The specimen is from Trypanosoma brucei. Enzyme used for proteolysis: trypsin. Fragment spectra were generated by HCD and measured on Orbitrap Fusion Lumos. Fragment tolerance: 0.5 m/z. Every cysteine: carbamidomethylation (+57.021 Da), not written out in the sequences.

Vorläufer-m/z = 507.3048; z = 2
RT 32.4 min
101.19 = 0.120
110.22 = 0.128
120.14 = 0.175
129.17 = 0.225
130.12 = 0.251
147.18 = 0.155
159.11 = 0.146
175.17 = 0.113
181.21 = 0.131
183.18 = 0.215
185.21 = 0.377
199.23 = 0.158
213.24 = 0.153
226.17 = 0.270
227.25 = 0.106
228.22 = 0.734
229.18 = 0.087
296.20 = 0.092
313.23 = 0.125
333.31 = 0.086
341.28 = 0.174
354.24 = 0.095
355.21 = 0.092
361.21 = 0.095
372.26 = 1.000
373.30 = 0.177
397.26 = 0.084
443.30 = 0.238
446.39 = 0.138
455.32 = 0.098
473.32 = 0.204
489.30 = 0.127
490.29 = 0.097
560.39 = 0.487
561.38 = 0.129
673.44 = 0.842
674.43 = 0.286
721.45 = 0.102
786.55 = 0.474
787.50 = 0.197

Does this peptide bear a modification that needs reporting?
No.

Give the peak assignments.
147.18 = y1 +K, 372.26 = y3 +PQ, 473.32 = y4 +T, 560.39 = y5 +S, 673.44 = y6 +I, 786.55 = y7 +I, 443.30 = y8^2+ +V, 129.17 = b2 +GA, 228.22 = b3 +V, 341.28 = b4 +I, 130.12 = y1-NH3, 354.24 = y3-H2O, 455.32 = y4-H2O, 721.45 = b8-H2O, 101.19 = a2, 313.23 = a4, 373.30 = y3 M+1, 561.38 = y5 M+1, 674.43 = y6 M+1, 787.50 = y7 M+1

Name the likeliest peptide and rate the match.
GAVIISTPQK
Confidence in the match: 99%

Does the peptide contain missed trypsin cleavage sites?
It has none.